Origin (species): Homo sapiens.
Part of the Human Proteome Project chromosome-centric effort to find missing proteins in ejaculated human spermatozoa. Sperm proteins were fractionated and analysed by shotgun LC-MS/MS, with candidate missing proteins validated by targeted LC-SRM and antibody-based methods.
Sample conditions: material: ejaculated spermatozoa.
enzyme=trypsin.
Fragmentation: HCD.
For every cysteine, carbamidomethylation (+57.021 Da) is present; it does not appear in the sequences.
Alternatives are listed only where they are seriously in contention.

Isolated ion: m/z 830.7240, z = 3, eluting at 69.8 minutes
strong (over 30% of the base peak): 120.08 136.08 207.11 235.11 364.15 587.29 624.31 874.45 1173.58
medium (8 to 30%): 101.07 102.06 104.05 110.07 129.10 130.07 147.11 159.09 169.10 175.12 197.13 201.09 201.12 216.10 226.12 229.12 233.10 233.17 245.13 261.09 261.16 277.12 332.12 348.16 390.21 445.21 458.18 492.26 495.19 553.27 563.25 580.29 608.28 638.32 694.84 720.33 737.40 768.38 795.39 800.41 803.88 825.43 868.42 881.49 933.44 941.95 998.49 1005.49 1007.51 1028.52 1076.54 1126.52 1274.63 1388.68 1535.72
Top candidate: YAEMLFEAFNTPAMHIAYQSR [0.99]
Modified residues: none
Monoisotopic mass: 2489.1508 Da
Precursor error: -0.2 ppm
Bond coverage: 18 of 20
Neutral mass: 2489.150 Da
Order taken from the database: Y1-A2, Q19-S20
Explained peaks:
m/z 101.07: immonium Q
m/z 102.06: immonium E
m/z 104.05: immonium M
m/z 110.07: immonium H
m/z 120.08: immonium F
m/z 136.08: immonium Y
m/z 169.10: internal-PA
m/z 175.12: y1
m/z 201.09: internal-AE
m/z 207.11: a2
m/z 216.10: internal-NT
m/z 233.10: internal-EM-CO
m/z 233.17: internal-LF-CO
m/z 235.11: b2
m/z 245.13: internal-ML
m/z 261.09: internal-EM
m/z 261.16: internal-LF
m/z 277.12: internal-FE
m/z 332.12: internal-AEM
m/z 348.16: internal-FEA
m/z 364.15: b3
m/z 390.21: y3
m/z 445.21: internal-AEML
m/z 495.19: b4
m/z 553.27: y4
m/z 587.29: y10++
m/z 608.28: b5
m/z 624.31: y5
m/z 694.84: y12++
m/z 737.40: y6
m/z 768.38: y13++
m/z 795.39: y14-NH3++
m/z 803.88: y14++
m/z 868.42: y15++
m/z 874.45: y7
m/z 933.44: y16-NH3++
m/z 941.95: y16++
m/z 998.49: y17++
m/z 1005.49: y8
m/z 1076.54: y9
m/z 1173.58: y10
m/z 1274.63: y11
m/z 1388.68: y12
m/z 1535.72: y13